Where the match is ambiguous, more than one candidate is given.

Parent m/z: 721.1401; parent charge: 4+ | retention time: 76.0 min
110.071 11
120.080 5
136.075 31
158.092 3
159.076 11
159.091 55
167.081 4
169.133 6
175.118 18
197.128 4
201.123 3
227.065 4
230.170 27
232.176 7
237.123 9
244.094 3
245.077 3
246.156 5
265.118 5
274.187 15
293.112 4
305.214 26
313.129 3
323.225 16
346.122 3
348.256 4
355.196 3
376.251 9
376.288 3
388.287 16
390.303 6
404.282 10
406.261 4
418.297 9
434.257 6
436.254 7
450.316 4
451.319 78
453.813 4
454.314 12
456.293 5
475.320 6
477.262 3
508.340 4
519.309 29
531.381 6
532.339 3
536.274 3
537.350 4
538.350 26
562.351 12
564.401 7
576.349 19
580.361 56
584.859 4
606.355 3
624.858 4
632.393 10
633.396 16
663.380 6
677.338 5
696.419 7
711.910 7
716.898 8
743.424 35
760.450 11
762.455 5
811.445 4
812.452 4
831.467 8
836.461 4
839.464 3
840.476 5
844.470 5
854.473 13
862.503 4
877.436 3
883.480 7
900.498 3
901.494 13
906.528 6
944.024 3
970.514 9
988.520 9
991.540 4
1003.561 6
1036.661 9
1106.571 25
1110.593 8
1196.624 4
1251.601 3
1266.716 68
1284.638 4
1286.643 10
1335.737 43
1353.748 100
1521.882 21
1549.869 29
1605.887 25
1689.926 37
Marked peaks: 451.319 [y1]; 580.361 [y2]; 743.424 [y3]; 844.470 [y4]; 901.494 [y5]; 988.520 [y6]; 376.251 [b1]; 475.320 [b2]; 454.314 [b3++]; 1036.661 [b4]; 576.349 [b5++]; 1266.716 [b6]; 1353.748 [b7]; 1549.869 [b9]; 854.473 [b11++]; 562.351 [y2-H2O]; 883.480 [y5-H2O]; 970.514 [y6-H2O]; 624.858 [b6-H2O++]; 1335.737 [b7-H2O]; 1689.926 [b11-H2O]; 348.256 [a1]; 1521.882 [a9]; 159.076 [GT internal]; 169.133 [PV-CO internal]; 197.128 [PV internal]; 227.065 [ED-H2O internal]; 237.123 [TY-CO internal]; 245.077 [ED internal]; 265.118 [TY internal]; 293.112 [YE internal]; 355.196 [PVGT internal]; 136.075 [imm(Y)]; 159.091 [imm(W)]; 305.214 [whole tag]
Proposed peptide: (+304.21)-AVK(+304.21)EDDSPVGTWSGTYEK(+304.21) 99%
Modifications: a TMTpro tag on the N-terminus, a TMTpro tag on K3 and a TMTpro tag on K18; Formula: C110[13C]21H204N24[15N]6O41; Calculated mass: 2880.5327 Da; Cleavages seen: 15 of 17; From protein: Placenta-expressed transcript 1 protein (Plet1, Q8VEN2); Residues: 77-94; Protein's organism: Mus musculus; Neutral mass: 2880.531 Da

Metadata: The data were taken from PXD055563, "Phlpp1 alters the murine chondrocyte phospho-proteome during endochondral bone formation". Source organism: Mus musculus. Peptides were produced with trypsin as the protease. The instrument was Orbitrap Fusion Lumos.